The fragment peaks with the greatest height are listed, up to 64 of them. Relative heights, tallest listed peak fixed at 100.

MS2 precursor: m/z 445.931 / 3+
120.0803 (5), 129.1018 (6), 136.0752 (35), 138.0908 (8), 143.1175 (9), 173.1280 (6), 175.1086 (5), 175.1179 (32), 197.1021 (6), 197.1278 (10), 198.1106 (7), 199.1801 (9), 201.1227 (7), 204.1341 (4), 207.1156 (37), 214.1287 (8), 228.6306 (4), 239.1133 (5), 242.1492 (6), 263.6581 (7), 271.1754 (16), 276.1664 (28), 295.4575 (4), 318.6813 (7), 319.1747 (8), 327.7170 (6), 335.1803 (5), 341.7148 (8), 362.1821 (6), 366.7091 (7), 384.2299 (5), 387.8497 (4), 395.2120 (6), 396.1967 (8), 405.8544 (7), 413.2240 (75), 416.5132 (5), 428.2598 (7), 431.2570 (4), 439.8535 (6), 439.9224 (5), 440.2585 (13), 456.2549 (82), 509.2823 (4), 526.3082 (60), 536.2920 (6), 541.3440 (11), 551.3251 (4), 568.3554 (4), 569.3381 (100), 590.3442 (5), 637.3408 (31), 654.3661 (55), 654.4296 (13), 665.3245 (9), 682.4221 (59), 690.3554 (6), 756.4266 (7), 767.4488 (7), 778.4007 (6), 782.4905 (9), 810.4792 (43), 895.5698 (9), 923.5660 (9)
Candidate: GRLEILQIHTR 99%
Elemental formula: C58H102N20O16
Monoisotopic mass: 1334.7783 Da
Explained intensity: 78%
Bond coverage: 8 of 10
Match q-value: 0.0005
Measured neutral mass: 1334.771 Da
Order not fixed by the main ion series: G1-R2, L3-E4
Fragment annotation: y1 (175.1179), b2-NH3 (197.1021), y3-H2O(2+) (198.1106), y3(2+) (207.1156), b2 (214.1287), b4(2+) (228.6306), int(HT) (239.1133), int(LQ) (242.1492), y4(2+) (263.6581), y2 (276.1664), y5-H2O(2+) (318.6813), y5-NH3(2+) (319.1747), b6(2+) (341.7148), y6(2+) (384.2299), y3-H2O (395.2120), y3-NH3 (396.1967), y3 (413.2240), a4 (428.2598), precursor-NH3(3+) (440.2585), b4 (456.2549), y4-NH3 (509.2823), y4 (526.3082), a5 (541.3440), b5-H2O (551.3251), b5 (569.3381), y5-NH3 (637.3408), y5 (654.3661), a6 (654.4296), b6 (682.4221), y6 (767.4488), a7 (782.4905), b7 (810.4792), a8 (895.5698), b8 (923.5660)

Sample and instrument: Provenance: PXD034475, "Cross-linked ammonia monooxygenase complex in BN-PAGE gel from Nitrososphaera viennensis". The biological source of the sample is Nitrososphaera viennensis EN76. Digestion: trypsin. Precursors were fragmented using HCD; instrument: Q Exactive HF.